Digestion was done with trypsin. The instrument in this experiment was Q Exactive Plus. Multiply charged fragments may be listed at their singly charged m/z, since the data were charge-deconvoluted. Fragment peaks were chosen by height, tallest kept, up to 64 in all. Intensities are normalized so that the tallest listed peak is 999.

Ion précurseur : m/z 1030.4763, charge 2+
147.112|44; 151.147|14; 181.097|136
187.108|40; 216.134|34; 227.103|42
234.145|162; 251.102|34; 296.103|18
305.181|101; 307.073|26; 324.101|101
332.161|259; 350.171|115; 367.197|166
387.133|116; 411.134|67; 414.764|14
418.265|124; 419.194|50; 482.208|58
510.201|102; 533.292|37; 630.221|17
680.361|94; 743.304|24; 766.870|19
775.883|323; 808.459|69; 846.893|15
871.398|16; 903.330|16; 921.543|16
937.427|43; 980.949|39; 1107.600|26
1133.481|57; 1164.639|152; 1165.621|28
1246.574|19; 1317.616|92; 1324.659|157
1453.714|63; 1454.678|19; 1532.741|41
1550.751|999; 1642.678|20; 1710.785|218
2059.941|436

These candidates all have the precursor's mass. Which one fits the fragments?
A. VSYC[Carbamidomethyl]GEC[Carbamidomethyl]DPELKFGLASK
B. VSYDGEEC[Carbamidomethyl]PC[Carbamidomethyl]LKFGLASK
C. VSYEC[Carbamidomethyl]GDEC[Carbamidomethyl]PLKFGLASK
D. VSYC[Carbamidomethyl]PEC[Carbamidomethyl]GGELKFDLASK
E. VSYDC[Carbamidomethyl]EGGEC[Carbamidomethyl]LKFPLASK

D
Matching the b and y ions to the spectrum gives 13 for A, 10 for B, 10 for C, 21 for D and 10 for E.

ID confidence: 0.99
Fragment annotation: 1550.75 y(14) | 2059.94 precursor | 775.88 y(14)++ | 332.16 b(3)-H2O | 1710.79 y(15) | 234.15 y(2) | 1324.66 y(12) | 1164.64 y(11) | 418.27 y(4) | 387.13 C[Carbamidomethyl]PE internal | 350.17 b(3) | 510.20 b(4) | 324.10 YC[Carbamidomethyl] internal | 305.18 y(3) | 680.36 y(6) | 808.46 y(7) | 411.13 SYC[Carbamidomethyl] internal | 1453.71 y(13) | 482.21 a(4) | 147.11 y(1) | 937.43 y(16)++ | 227.10 PE internal | 1532.74 y(14)-H2O | 187.11 b(2) | 980.95 y(17)++ | 533.29 y(5) | 251.10 SY internal | 216.13 y(2)-H2O | 1107.60 y(10) | 1642.68 b(14) | 766.87 y(14)-H2O++ | 630.22 PEC[Carbamidomethyl]GGE internal | 921.54 y(8) | 846.89 y(15)-H2O++